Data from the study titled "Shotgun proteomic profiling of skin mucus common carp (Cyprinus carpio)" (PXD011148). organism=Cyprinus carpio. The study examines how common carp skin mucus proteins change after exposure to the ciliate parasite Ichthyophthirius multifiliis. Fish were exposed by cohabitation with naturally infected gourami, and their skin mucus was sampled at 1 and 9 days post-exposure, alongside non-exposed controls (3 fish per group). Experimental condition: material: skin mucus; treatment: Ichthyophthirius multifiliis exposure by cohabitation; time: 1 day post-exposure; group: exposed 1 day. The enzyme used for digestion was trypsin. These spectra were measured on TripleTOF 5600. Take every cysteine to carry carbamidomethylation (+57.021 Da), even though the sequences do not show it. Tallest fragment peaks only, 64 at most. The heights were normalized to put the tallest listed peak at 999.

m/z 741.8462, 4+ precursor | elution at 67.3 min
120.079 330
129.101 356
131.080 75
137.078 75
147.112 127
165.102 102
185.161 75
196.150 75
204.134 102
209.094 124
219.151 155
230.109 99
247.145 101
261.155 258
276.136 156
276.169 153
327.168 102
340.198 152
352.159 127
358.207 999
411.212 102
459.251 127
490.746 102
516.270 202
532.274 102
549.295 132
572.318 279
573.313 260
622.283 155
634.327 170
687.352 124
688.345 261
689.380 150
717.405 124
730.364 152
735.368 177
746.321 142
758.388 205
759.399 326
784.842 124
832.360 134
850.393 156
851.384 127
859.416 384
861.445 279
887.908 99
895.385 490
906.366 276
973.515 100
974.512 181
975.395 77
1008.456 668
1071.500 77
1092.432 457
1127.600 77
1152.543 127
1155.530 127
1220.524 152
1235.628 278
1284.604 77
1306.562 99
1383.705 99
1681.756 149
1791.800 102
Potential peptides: {"SADTGKDYGIFQINSFKWCDDGTPGGK": "secure"}
Modifications: only the fixed ones | Calculated mass: 2963.3396 Da | Precursor error: +5.4 ppm | Bond coverage: 15 of 26 | Neutral mass: 2963.356 Da | Order not shown by the fragments: S1-G9, N14-F16
Assignments: 358.207 y4; 1008.456 b10; 895.385 b9; 1092.432 y10; 129.101 y1-H2O; 120.079 imm. F; 906.366 y9; 261.155 y3; 516.270 y6; 276.169 internal FK; 340.198 y4-H2O; 1220.524 y11; 1681.756 y15; 746.321 y8; 832.360 y15-H2O++; 1155.530 b11; 147.112 y1; 459.251 y5; 784.842 y14++; 204.134 y2; 1791.800 y16-H2O; 131.080 y3++